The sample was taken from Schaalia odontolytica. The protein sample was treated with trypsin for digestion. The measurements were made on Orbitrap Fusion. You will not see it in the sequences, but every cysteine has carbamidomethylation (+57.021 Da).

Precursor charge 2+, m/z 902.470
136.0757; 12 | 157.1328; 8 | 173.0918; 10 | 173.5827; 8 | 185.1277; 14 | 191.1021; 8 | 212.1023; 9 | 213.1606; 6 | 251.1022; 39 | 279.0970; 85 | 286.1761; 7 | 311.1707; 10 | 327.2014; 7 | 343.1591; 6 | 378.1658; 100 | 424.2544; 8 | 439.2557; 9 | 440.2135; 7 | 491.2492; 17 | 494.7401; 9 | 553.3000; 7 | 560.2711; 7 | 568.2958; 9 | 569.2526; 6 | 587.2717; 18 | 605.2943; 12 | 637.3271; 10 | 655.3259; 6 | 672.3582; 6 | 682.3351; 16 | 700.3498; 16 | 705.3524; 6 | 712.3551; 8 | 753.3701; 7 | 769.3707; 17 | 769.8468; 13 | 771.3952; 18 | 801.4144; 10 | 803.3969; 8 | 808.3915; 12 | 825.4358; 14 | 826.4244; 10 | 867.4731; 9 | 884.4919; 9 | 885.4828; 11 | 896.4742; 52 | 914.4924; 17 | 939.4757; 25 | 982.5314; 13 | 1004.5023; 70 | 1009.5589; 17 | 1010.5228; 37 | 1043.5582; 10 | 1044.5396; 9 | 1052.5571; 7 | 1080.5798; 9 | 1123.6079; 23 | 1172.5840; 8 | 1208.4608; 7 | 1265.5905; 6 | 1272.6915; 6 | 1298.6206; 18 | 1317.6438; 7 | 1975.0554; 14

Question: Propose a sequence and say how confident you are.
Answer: DYVINPVIEESGLALAT [high]

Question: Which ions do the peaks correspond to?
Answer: 191.1021 = y2; 279.0970 = b2; 378.1658 = b3; 491.2492 = b4; 605.2943 = b5; 801.4144 = b7; 914.4924 = b8; 1172.5840 = b10; 173.0918 = y2-H2O; 286.1761 = y3-H2O; 1298.6206 = b12-H2O; 251.1022 = a2; 157.1328 = int. LA-CO; 185.1277 = int. LA; 212.1023 = int. NP; 213.1606 = int. VI; 311.1707 = int. NPV; 327.2014 = int. VIN; 424.2544 = int. VINP; 439.2557 = int. PVIE; 568.2958 = int. PVIEE; 655.3259 = int. PVIEES; 136.0757 = imm Y